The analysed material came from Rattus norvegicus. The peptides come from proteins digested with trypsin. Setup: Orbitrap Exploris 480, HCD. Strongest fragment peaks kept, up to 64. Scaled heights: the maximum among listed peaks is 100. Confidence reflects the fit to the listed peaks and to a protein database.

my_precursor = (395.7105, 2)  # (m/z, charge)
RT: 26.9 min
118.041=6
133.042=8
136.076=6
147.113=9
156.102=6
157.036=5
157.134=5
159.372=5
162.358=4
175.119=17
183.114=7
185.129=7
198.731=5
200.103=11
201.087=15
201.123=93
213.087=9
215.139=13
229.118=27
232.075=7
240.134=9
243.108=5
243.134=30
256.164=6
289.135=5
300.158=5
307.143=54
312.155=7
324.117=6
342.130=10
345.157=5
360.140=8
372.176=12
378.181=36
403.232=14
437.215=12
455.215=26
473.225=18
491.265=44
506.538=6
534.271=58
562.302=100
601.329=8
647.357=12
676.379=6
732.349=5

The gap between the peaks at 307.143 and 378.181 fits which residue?
A gap of 71.038 fits alanine (A), residue mass 71.037.

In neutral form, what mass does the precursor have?
First m/z − 1.00728, then × 2: 789.406 Da.

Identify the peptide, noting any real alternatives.
DLALAC(cam)K
Match probability: 95%
Not ruled out: -

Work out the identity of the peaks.
133.042 Imm-C(cam), 147.113 y1+, 157.134 int(LA-CO), 185.129 int(LA), 201.123 a2+, 229.118 b2+, 232.075 int(AC(cam)), 256.164 int(ALA), 289.135 y2-H2O+, 300.158 b3+, 307.143 y2+, 345.157 int(LAC(cam)), 378.181 y3+, 491.265 y4+, 562.302 y5+

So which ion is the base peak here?
m/z 562.302: y5+, the last 5 residues (ALACK), charge 1+.

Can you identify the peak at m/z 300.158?
m/z 300.158 is b3+: the first 3 residues (DLA), charge 1+.

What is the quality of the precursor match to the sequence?
Calc. m/z 395.7100, error +1.2 ppm.